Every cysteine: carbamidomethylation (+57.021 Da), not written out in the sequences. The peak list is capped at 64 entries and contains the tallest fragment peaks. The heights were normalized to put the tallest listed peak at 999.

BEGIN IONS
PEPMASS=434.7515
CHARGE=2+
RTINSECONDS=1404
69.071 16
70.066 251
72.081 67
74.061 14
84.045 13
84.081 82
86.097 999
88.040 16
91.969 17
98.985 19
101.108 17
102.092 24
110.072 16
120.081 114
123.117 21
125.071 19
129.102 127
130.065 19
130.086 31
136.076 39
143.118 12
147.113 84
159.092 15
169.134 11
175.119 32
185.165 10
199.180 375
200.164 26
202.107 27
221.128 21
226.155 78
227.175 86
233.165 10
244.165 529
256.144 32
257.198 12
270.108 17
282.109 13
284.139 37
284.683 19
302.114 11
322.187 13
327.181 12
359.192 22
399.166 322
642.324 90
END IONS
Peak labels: {"y(1)": 147.113, "y(2)": 244.165, "y(3)": 359.192, "y(5)": 642.324, "b(2)": 227.175, "y(1)-H2O": 129.102, "y(1)-NH3": 130.086, "y(2)-H2O": 226.155, "a(2)": 199.180, "int(PW-CO)": 256.144, "int(PW)": 284.139, "int(WD)": 302.114, "int(PWD)": 399.166, "imm P": 70.066, "imm K-NH3": 84.081, "imm L/I": 86.097, "imm D": 88.040, "imm K": 101.108, "imm W": 159.092}
Call: ILPWDPK, 85%
Elemental formula: C43H65N9O10; Calculated monoisotopic mass: 867.4854 Da; Explained intensity: 84%; Bond coverage: 4 of 6; Neutral mass: 867.488 Da; Order not fixed by the main ion series: P3-W4

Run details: The digesting enzyme was trypsin. Mass spectrometer: Q Exactive. Fragmentation method: HCD.